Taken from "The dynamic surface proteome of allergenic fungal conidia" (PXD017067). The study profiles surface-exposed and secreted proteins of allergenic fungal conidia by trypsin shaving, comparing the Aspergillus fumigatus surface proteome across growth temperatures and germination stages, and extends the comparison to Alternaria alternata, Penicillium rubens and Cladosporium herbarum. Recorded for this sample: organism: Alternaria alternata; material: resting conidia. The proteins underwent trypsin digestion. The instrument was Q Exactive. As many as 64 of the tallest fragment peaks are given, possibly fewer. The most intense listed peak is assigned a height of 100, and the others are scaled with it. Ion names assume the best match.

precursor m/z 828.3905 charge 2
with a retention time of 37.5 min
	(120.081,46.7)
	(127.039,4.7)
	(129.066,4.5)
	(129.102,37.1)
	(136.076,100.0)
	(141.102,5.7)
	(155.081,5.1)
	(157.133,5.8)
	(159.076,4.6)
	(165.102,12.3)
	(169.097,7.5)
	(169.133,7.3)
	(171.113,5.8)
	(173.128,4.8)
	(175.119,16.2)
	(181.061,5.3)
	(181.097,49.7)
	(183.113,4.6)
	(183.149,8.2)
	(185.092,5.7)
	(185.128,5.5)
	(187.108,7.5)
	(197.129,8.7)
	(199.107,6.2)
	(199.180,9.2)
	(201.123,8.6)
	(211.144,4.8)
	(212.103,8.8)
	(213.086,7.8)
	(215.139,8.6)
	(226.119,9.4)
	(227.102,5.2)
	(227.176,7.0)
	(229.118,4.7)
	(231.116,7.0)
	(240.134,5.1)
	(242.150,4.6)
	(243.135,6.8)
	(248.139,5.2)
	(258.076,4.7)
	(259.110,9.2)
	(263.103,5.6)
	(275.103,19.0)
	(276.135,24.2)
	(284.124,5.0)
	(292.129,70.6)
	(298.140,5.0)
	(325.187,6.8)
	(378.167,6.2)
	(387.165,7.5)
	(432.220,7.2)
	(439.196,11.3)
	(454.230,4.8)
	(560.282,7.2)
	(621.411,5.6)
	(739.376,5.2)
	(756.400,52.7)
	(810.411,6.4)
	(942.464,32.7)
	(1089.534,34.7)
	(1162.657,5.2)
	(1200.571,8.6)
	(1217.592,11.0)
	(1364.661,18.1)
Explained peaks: 175.119: y1, 432.220: y4, 560.282: y5, 756.400: y7, 942.464: y9, 1089.534: y10, 1217.592: y11, 1364.661: y12, 292.129: b2, 439.196: b3, 739.376: y7-NH3, 810.411: y8-NH3, 1200.571: y11-NH3, 275.103: b2-NH3, 129.066: internal GA, 141.102: internal AP-CO, 169.097: internal AP, 169.133: internal PV-CO, 197.129: internal PV, 248.139: internal QF-CO, 263.103: internal FD, 276.135: internal QF, 284.124: internal DAP, 325.187: internal PVQ, 454.230: internal PVQE, 120.081: immonium F, 136.076: immonium Y
Top candidate: YQFQFDAPVQEGAR (almost certain)
Precursor error: -4.5 ppm | Intensity explained: 63% | Bond coverage: 8 of 13 | From protein: Covalently-linked cell wall protein (AA0117_g7636, A0A177E072) | Location: 81-94 | Measured neutral mass: 1654.766 Da | Specificity: one end was not made by the enzyme | Order not shown by the fragments: Y1-Q2, D6-A7, P8-V9, E11-A13